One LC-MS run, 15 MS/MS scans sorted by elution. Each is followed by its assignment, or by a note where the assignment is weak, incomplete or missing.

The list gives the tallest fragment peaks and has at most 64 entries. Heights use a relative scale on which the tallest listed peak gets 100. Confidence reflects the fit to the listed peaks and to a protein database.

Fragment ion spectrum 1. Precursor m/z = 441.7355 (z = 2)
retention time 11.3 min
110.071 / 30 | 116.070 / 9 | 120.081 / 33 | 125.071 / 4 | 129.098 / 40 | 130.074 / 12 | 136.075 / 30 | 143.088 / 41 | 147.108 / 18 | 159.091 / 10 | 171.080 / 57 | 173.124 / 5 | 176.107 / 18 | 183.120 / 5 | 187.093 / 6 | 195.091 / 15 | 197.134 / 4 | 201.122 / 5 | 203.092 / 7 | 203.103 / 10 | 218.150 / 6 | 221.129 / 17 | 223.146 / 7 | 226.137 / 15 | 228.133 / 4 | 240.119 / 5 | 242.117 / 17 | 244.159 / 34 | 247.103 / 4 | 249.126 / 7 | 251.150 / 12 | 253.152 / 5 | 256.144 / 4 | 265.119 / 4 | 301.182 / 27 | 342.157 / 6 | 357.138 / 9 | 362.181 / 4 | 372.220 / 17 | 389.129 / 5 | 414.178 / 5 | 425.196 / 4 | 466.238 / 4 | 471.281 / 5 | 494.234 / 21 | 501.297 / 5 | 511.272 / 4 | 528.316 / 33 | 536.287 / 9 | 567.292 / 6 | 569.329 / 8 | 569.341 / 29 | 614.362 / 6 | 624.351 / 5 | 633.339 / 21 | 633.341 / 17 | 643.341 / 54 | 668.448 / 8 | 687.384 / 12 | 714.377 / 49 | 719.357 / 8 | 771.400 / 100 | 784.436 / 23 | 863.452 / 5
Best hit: unidentified
Measured neutral mass: 881.456 Da

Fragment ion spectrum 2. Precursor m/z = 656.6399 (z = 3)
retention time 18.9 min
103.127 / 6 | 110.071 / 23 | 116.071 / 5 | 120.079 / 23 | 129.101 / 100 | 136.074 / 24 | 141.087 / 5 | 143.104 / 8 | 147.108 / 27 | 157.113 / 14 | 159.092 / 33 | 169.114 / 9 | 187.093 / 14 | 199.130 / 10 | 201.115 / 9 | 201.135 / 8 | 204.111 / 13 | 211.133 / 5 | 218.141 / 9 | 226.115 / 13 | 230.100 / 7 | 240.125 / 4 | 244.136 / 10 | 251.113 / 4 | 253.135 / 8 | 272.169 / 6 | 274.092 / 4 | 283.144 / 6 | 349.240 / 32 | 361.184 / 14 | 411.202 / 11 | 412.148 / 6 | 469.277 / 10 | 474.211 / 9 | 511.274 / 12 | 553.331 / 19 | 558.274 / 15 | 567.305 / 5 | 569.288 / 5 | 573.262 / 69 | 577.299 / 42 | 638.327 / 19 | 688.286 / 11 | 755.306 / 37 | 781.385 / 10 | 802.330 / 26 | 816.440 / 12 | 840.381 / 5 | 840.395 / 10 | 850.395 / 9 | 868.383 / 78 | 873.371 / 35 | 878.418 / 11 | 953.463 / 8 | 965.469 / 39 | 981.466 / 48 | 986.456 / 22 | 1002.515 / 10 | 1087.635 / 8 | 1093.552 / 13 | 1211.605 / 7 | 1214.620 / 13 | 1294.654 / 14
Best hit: AESHSGADLIIANDPDADR as its M+1 isotope (confidence 99%)
Bonds covered: 9 of 18
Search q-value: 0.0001
Measured neutral mass: 1966.898 Da (M+1 peak)
Order taken from the database: A1-S3, H4-D8, P15-D16, A17-R19
Identified fragments: 110.071 Imm-H, 230.100 y4-NH3++, 361.184 y3+, 573.262 y5+, 688.286 y6+, 755.306 b8+, 802.330 y7+, 840.381 a9+, 840.395 y16++, 868.383 b9+, 873.371 y8+, 981.466 b10+, 986.456 y9+

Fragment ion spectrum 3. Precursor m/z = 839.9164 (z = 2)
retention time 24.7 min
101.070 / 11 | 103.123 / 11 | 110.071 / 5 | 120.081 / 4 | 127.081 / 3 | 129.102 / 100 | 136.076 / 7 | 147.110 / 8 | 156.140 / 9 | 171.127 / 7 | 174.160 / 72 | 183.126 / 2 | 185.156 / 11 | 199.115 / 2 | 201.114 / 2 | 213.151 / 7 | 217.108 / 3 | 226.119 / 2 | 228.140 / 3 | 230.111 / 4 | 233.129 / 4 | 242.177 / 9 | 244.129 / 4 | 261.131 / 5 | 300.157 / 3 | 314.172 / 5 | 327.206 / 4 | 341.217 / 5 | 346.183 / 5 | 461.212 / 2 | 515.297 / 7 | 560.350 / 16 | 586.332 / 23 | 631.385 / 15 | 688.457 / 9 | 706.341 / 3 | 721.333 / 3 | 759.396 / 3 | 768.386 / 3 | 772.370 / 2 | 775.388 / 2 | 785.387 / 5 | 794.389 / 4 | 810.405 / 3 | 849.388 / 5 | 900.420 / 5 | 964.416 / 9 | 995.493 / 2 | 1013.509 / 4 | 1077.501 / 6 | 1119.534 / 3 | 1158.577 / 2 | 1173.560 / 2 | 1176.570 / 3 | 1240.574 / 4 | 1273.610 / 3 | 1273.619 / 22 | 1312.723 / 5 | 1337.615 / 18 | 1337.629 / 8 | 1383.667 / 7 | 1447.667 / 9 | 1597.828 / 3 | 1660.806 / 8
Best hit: IVQPYIDQM(+15.99)IDNGR as its M+1 isotope (confidence 90%)
Bonds covered: 8 of 13
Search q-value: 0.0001
Measured neutral mass: 1677.818 Da (M+1 peak)
Order taken from the database: I1-Q3, M9-I10, N12-R14
Identified fragments: 101.070 Imm-Q, 136.076 Imm-Y, 341.217 b3+, 346.183 y3+, 461.212 y4+, 721.333 y6+, 785.387 y7-CH4SO+, 849.388 y7+, 900.420 y8-CH4SO+, 964.416 y8+, 1077.501 y9+, 1176.570 y10-CH4SO+, 1240.574 y10+, 1273.619 y11-CH4SO+, 1337.615 y11+, 1447.667 y12-H2O+

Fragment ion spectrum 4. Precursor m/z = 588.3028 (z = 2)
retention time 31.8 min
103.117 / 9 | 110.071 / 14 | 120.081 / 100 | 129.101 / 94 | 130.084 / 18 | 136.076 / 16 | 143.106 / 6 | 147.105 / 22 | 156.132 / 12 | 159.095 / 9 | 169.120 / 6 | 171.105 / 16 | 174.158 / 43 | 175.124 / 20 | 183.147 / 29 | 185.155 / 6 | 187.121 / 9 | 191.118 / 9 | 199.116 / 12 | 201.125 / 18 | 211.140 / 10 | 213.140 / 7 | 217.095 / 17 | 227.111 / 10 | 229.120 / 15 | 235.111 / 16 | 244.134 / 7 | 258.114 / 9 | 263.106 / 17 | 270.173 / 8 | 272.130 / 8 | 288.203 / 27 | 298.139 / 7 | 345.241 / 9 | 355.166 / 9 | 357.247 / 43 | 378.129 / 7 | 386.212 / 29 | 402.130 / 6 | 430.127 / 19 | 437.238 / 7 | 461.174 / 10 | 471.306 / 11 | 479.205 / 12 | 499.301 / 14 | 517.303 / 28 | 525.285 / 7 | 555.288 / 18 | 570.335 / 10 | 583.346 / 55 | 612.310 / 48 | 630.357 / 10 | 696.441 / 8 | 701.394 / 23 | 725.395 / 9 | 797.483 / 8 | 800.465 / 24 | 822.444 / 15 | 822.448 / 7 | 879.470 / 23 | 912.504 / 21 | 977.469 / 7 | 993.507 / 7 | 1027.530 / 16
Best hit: FDDTIPEPIK as its M+1 isotope (confidence 99%)
Bonds covered: 6 of 9
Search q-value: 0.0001
Measured neutral mass: 1174.591 Da (M+1 peak)
Order taken from the database: P6-E7, P8-K10
Identified fragments: 120.081 Imm-F, 129.101 y1-H2O+, 130.084 y1-NH3+, 235.111 a2+, 263.106 b2+, 357.247 y3+, 378.129 b3+, 437.238 internal IPEP, 461.174 b4-H2O+, 583.346 y5+, 696.441 y6+, 797.483 y7+, 912.504 y8+, 1027.530 y9+

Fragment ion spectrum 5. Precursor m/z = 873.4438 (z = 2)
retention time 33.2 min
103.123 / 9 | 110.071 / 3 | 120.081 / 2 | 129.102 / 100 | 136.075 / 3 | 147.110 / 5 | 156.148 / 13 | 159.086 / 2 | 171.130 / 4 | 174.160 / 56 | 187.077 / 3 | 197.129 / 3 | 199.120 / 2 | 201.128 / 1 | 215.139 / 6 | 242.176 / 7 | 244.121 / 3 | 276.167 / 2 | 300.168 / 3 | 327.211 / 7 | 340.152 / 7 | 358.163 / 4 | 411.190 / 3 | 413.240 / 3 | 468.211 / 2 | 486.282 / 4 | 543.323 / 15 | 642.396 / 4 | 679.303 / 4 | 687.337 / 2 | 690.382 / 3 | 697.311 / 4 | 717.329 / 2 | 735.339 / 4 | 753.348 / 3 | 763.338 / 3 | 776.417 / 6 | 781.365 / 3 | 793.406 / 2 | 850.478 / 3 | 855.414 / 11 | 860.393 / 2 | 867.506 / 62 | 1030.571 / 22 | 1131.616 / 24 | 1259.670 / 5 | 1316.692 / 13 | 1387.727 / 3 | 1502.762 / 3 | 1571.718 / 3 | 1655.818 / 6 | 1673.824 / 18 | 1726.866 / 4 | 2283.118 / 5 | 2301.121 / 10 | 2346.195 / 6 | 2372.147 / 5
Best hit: ELDAGQTYPQVGPLTR as its M+1 isotope (confidence 99%)
Bonds covered: 10 of 15
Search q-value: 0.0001
Measured neutral mass: 1744.873 Da (M+1 peak)
Order taken from the database: E1-L2, P9-Q10, G12-L14, T15-R16
Identified fragments: 136.075 Imm-Y, 215.139 a2+, 276.167 y2+, 340.152 b3-H2O+, 358.163 b3+, 411.190 b4-H2O+, 468.211 b5-H2O+, 543.323 y5+, 642.396 y6+, 697.311 b7-H2O+, 850.478 y8-NH3+, 867.506 y8+, 1030.571 y9+, 1131.616 y10+, 1259.670 y11+, 1316.692 y12+, 1387.727 y13+, 1502.762 y14+

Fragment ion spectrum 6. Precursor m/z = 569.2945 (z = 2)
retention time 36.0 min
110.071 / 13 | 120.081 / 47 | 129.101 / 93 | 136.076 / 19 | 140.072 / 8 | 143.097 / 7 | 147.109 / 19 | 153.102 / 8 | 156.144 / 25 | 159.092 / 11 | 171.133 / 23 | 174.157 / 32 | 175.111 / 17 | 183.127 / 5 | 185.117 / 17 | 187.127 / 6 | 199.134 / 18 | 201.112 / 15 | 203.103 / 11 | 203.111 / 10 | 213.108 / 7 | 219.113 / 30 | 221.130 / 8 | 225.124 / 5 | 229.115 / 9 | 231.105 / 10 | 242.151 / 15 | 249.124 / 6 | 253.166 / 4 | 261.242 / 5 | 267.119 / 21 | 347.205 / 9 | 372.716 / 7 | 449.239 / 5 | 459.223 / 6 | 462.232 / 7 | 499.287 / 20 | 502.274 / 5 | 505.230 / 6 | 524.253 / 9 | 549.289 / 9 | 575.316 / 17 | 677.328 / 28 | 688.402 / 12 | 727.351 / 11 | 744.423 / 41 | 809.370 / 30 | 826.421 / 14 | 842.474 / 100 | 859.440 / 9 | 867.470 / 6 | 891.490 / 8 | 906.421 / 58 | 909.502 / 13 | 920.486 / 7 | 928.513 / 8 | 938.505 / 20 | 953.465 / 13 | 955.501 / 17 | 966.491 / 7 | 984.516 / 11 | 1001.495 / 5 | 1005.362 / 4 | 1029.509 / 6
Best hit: YMPGLLDATR as its M+1 isotope (confidence 99%)
Bonds covered: 5 of 9
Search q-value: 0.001
Measured neutral mass: 1136.574 Da (M+1 peak)
Order taken from the database: Y1-M2, P3-G4, A8-R10
Identified fragments: 136.076 Imm-Y, 267.119 a2+, 347.205 y3+, 462.232 y4+, 575.316 y5+, 688.402 y6+, 842.474 y8+, 955.501 y9-H2O+

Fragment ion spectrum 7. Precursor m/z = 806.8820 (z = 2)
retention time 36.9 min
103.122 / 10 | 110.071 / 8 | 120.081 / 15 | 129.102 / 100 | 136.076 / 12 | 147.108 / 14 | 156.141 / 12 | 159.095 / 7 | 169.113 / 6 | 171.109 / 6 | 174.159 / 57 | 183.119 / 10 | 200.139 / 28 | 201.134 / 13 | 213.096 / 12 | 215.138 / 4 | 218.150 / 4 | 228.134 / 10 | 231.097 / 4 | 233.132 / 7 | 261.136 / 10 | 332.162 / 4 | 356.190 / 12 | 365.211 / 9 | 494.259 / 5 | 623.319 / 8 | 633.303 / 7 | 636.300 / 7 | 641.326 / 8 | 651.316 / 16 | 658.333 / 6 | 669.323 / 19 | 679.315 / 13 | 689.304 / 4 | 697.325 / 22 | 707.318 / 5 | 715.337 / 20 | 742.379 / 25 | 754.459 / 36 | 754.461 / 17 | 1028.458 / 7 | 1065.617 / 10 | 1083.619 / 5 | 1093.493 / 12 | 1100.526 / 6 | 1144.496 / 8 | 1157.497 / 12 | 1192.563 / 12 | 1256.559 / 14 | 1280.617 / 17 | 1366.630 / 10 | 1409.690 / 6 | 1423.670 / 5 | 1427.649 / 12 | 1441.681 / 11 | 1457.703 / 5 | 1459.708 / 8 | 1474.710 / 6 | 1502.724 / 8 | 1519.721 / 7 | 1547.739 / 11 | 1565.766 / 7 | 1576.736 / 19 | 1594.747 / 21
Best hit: NLQVENM(+15.99)SWEFAK as its M+1 isotope (confidence 80%); NLQVENMSW(+15.99)EFAK as its M+1 isotope (confidence 5%)
Measured neutral mass: 1611.749 Da (M+1 peak)
Identified fragments, taking the likeliest candidate: 120.081 Imm-F, 129.102 y1-H2O+, 200.139 a2+, 218.150 y2+, 228.134 b2+, 356.190 b3+, 494.259 y4+, 1028.458 y8+, 1093.493 y9-CH4SO+, 1157.497 y9+, 1192.563 y10-CH4SO+, 1256.559 y10+, 1366.630 y11-H2O+

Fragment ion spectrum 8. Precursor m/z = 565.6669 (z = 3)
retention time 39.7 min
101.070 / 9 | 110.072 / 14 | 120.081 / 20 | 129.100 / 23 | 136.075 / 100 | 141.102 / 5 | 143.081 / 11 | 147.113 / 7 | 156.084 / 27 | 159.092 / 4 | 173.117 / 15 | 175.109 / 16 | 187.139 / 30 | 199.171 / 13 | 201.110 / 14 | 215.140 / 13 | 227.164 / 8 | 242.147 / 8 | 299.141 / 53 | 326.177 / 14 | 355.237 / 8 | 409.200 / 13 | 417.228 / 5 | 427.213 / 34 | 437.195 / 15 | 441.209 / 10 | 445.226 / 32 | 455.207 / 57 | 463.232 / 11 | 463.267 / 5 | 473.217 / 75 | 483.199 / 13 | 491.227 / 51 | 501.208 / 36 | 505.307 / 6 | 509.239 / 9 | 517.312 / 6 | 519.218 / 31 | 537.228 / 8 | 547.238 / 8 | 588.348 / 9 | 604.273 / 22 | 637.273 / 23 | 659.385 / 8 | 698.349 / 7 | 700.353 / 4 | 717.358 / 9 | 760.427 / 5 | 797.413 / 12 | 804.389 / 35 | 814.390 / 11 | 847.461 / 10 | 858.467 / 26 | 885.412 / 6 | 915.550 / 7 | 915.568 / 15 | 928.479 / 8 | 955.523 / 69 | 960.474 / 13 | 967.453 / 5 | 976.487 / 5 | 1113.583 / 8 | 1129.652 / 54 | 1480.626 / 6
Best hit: ILQILGTPPEDTLKR as its M+1 isotope (confidence 45%); none of these (confidence 55%)
Measured neutral mass: 1693.979 Da (M+1 peak)
Identified fragments: 101.070 Imm-Q, 355.237 b3+, 760.427 b14++, 858.467 y7+, 915.568 b9-H2O+, 955.523 y8+, 1113.583 y10+

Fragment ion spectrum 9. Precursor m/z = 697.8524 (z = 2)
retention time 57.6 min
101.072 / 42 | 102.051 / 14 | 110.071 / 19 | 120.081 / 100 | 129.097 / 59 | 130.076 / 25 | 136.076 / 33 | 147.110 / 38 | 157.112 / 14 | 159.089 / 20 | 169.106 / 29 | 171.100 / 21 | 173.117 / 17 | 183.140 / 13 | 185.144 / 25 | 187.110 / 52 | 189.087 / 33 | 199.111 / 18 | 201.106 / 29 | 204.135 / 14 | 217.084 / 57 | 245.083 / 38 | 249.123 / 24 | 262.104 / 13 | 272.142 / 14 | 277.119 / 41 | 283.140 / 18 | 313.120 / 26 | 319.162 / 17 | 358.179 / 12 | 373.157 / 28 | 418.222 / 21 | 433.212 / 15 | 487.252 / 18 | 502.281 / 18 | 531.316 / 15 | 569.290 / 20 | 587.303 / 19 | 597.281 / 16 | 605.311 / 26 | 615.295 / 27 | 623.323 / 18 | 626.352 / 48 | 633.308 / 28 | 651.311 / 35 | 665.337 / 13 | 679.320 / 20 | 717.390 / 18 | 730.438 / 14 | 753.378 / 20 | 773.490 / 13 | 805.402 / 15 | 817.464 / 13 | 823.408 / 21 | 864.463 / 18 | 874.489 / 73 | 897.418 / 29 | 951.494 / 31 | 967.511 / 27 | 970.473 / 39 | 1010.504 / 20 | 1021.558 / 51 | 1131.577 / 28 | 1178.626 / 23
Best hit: SEGGLSFWIVN(+0.98)GK (confidence 99%)
Error: +1.8 ppm
Bonds covered: 9 of 12
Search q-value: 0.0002
Measured neutral mass: 1393.690 Da
Order taken from the database: S1-E2, G3-L5
Identified fragments: 120.081 Imm-F, 147.110 y1+, 159.089 Imm-W, 187.110 y2-NH3+, 189.087 a2+, 204.135 y2+, 217.084 b2+, 313.120 b4-H2O+, 319.162 y3+, 418.222 y4+, 531.316 y5+, 717.390 y6+, 864.463 y7+, 951.494 y8+, 1178.626 y11+

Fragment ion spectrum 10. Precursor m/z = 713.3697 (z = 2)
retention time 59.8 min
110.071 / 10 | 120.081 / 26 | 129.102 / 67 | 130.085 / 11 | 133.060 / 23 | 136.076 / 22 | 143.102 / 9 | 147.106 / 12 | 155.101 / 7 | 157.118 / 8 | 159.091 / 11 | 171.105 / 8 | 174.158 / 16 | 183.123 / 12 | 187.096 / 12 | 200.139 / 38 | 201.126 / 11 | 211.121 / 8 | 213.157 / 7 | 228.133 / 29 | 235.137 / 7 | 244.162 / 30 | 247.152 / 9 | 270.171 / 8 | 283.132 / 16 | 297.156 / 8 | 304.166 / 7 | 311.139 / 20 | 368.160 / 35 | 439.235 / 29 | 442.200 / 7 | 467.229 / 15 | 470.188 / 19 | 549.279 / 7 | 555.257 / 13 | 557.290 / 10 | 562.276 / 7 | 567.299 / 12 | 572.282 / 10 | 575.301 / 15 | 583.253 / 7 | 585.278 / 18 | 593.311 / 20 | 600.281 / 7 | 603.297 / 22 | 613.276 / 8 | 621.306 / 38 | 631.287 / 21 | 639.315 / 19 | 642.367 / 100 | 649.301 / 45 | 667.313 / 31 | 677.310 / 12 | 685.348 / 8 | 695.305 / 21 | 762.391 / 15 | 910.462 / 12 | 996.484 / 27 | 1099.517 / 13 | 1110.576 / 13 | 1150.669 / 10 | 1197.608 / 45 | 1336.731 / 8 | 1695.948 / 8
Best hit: NISLSFISGSWGR as its M+2 isotope (confidence 75%); none of these (confidence 25%)
Measured neutral mass: 1424.725 Da (M+2 peak)
Identified fragments: 120.081 Imm-F, 159.091 Imm-W, 200.139 a2+, 228.133 b2+, 297.156 b3-H2O+, 562.276 y5+, 631.287 y6-H2O+, 649.301 y6+, 762.391 y7+, 996.484 y9+

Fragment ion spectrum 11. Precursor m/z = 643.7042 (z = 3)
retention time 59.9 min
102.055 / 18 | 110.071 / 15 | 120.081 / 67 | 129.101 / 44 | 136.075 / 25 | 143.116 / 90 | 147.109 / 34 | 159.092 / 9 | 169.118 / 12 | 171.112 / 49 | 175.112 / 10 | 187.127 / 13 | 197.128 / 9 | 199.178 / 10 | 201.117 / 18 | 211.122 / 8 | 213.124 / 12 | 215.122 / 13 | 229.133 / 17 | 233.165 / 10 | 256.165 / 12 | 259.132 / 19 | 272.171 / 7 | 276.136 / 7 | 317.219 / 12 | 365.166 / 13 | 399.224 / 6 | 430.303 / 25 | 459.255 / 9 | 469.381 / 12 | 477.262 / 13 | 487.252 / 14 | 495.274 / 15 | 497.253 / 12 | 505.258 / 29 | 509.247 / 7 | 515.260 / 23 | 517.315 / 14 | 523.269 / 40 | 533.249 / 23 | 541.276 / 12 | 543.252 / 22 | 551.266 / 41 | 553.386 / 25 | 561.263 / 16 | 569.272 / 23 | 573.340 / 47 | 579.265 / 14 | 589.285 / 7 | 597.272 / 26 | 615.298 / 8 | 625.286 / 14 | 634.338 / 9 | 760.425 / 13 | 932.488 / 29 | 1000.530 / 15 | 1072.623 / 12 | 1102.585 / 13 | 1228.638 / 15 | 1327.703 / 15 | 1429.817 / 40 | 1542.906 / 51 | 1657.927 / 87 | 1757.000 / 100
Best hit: AVVDLSNRPFAVIDLGLK as its M+2 isotope (confidence 60%); none of these (confidence 40%)
Measured neutral mass: 1928.091 Da (M+2 peak)
Identified fragments: 120.081 Imm-F, 129.101 y1-H2O+, 143.116 a2+, 171.112 b2+, 317.219 y3+, 399.224 internal AVID, 430.303 y4+, 1429.817 y13+, 1542.906 y14+, 1657.927 y15+, 1757.000 y16+

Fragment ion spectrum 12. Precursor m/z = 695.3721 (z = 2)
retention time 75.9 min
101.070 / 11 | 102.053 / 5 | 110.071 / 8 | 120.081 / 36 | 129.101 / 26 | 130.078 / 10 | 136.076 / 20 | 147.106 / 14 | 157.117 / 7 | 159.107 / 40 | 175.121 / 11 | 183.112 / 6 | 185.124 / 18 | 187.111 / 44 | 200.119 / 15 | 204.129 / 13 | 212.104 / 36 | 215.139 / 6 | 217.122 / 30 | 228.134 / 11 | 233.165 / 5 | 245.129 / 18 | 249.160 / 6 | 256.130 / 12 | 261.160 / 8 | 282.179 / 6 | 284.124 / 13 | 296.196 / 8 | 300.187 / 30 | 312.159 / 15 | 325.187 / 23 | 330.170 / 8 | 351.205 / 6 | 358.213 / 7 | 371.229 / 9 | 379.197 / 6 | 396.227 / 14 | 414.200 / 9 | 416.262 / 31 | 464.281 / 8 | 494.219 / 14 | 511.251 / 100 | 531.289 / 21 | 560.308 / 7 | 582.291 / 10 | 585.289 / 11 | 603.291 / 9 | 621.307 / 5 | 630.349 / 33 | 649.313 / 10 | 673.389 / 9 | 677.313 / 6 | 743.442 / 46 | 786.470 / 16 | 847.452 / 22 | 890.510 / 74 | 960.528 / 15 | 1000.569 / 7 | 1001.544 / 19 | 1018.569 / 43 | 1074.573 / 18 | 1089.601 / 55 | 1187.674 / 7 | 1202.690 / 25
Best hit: VAGMLMPRDQLR as its M+3 isotope (confidence 45%); none of these (confidence 55%)
Measured neutral mass: 1388.730 Da (M+3 peak)
Identified fragments: 101.070 Imm-Q, 175.121 y1+, 228.134 b3+, 416.262 y3+, 531.289 y4+, 585.289 b6-H2O+

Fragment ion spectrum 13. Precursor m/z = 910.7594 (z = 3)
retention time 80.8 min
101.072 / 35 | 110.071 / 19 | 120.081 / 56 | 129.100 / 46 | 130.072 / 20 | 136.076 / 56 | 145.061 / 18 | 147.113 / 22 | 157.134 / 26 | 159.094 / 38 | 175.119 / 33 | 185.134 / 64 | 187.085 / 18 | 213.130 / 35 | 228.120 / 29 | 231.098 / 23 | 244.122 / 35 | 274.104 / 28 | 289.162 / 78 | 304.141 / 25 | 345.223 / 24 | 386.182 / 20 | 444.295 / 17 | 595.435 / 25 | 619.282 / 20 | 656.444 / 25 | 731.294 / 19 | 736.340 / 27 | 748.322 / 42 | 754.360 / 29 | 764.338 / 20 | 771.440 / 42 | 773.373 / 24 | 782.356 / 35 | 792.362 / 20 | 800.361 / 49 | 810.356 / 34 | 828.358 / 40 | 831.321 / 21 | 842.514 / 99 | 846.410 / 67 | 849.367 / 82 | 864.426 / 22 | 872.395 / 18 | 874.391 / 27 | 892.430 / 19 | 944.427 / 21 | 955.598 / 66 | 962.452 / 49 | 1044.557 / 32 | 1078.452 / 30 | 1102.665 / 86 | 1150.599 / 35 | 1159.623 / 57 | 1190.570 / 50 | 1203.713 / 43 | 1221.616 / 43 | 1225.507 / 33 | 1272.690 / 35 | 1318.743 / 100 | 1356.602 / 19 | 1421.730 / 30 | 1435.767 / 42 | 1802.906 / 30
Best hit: NEM(+15.99)ASTVYTTELLADLITEQSN(+0.98)NR (confidence 80%); NEM(+15.99)ASTVYTTELLADLITEQ(+0.98)SNNR (confidence 5%); none of these (confidence 15%)
Measured neutral mass: 2729.256 Da
Identified fragments, taking the likeliest candidate: 101.072 Imm-Q, 136.076 Imm-Y, 175.119 y1+, 289.162 y2+, 619.282 y5+, 731.294 b7-H2O+, 748.322 y6+, 849.367 y7+, 962.452 y8+, 1190.570 y10+, 1225.507 b11-H2O+, 1356.602 b12+

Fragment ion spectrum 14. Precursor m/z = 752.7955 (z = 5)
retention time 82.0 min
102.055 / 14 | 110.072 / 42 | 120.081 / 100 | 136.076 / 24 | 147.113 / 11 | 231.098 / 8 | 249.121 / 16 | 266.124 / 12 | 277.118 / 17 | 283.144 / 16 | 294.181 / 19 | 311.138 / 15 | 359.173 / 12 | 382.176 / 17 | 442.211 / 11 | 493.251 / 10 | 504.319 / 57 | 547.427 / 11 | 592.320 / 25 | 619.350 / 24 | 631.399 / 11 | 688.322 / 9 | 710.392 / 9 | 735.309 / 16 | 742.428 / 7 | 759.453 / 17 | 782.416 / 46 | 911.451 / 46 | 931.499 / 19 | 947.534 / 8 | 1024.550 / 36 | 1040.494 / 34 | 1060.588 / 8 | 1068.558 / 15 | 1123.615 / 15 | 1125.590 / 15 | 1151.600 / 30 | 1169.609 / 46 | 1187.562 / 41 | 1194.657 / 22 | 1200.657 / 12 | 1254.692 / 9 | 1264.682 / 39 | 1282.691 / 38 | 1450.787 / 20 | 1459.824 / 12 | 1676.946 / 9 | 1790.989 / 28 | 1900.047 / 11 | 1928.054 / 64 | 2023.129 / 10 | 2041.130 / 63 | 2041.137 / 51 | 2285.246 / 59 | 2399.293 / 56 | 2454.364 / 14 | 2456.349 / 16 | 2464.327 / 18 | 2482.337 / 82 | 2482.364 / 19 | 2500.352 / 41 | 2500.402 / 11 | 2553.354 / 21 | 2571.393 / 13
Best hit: HQNLVPLEHTLPALLNHLPFNTAFEEYDPIFK as its M+2 isotope (confidence 90%); HQNLVPLEHTLPALLNHLPFN(+0.98)TAFEEYDPIFK as its M+1 isotope (confidence 5%)
Bonds covered: 23 of 31
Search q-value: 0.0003
Measured neutral mass: 3758.941 Da (M+2 peak)
Order taken from the database: H1-Q2, N3-L4, P6-E8, P12-A13, P19-F20, P29-I30
Identified fragments, taking the likeliest candidate: 102.055 Imm-E, 110.072 Imm-H, 120.081 Imm-F, 136.076 Imm-Y, 147.113 y1+, 249.121 internal FE-CO, 266.124 b2+, 277.118 internal FE, 294.181 y2+, 359.173 internal PFN, 493.251 b4+, 504.319 y4+, 592.320 b5+, 619.350 y5+, 782.416 y6+, 911.451 y7+, 931.499 b8+, 1040.494 y8+, 1060.588 b19-H2O++, 1068.558 b9+, 1151.600 b10-H2O+, 1169.609 b10+, 1187.562 y9+, 1254.692 a11+, 1264.682 b11-H2O+, 1282.691 b11+, 1450.787 b13+, 1676.946 b15+, 1790.989 b16+, 1900.047 a17+, 1928.054 b17+, 2023.129 b18-H2O+, 2041.137 b18+, 2285.246 b20+, 2399.293 b21+, 2482.337 b22-H2O+, 2500.352 b22+, 2553.354 b23-H2O+, 2571.393 b23+

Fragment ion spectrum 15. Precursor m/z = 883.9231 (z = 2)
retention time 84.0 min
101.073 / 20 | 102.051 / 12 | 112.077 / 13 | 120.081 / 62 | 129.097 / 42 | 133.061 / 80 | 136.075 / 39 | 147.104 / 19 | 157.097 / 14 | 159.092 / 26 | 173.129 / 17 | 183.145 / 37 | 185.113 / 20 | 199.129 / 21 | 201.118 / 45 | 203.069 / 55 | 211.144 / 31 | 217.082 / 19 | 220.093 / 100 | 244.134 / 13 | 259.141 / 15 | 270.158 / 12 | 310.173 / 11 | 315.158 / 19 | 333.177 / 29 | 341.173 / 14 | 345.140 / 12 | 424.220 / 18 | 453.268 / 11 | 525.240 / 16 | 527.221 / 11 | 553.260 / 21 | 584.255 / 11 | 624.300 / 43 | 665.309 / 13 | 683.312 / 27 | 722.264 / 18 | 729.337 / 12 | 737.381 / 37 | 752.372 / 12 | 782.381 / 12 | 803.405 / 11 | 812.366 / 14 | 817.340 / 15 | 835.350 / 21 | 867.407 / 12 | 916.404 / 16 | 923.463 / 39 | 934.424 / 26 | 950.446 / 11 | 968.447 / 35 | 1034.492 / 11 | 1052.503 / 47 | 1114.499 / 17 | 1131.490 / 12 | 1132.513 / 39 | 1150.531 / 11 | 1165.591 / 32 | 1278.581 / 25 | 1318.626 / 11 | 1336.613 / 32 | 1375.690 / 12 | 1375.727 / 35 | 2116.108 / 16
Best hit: ADGPWGVEK(+27.99)YFGVLSN (confidence 90%)
Error: +0.3 ppm
Bonds covered: 10 of 15
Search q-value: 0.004
Measured neutral mass: 1765.832 Da
Order taken from the database: A1-W5, G12-V13
Identified fragments: 120.081 Imm-F, 133.061 y1+, 136.075 Imm-Y, 159.092 Imm-W, 203.069 y2-NH3+, 220.093 y2+, 333.177 y3+, 527.221 b5+, 584.255 b6+, 665.309 b7-H2O+, 683.312 b7+, 782.381 y7-NH3+, 812.366 b8+, 950.446 b9-H2O+, 968.447 b9+, 1114.499 b10-NH3+, 1131.490 b10+, 1165.591 y10-H2O+, 1278.581 b11+

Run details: For digestion, trypsin was used.